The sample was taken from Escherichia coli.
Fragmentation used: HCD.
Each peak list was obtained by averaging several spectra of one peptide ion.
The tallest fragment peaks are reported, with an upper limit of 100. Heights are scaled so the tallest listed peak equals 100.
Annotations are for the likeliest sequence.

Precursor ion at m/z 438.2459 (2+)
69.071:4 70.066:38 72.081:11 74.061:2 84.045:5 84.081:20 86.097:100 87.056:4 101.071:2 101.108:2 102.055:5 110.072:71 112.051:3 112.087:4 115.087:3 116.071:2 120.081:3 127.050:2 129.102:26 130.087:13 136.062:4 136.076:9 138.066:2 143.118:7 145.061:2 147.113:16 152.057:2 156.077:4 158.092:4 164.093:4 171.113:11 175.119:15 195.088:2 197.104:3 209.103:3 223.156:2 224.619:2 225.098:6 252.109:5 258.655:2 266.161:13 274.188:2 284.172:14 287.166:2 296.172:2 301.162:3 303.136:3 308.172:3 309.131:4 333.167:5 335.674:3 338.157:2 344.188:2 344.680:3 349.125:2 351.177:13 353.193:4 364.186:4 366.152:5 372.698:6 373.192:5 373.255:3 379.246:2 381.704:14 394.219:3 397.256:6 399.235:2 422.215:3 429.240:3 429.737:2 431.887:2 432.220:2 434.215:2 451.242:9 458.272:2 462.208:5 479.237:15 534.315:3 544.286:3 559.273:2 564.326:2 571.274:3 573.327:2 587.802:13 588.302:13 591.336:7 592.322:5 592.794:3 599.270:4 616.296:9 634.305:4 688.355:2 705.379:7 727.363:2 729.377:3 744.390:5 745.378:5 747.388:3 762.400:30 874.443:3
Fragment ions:
84.081,immonium K-NH3
86.097,immonium L/I
87.056,immonium N
101.108,immonium K
110.072,immonium H
129.102,y1-H2O
130.087,y1-NH3
143.118,a2
147.113,y1
171.113,b2
195.088,internal GH
266.161,y2-H2O
284.172,y2
296.172,y5^2
308.172,internal GHL
309.131,internal NGH
344.680,y6-NH3^2
353.193,y6^2
366.152,internal GNGH
373.192,y7-NH3^2
379.246,y3-H2O
381.704,y7^2
397.256,y3
422.215,internal NGHL
429.240,prec-H2O^2
429.737,prec-NH3^2
451.242,a5
462.208,b5-NH3
479.237,b5
534.315,y4
564.326,a6
591.336,y5
592.322,b6
688.355,y6-NH3
705.379,y6
729.377,b7
745.378,y7-NH3
762.400,y7
Likeliest peptide: IGNGHLHK, 99%
Modified residues: none | Formula: C38H62N14O10 | Matched intensity: 62% | Source protein: Isoleucine--tRNA ligase (ileS, P00956) | Residues: 173-180 | Organism: Escherichia coli | Order not shown by the fragments: none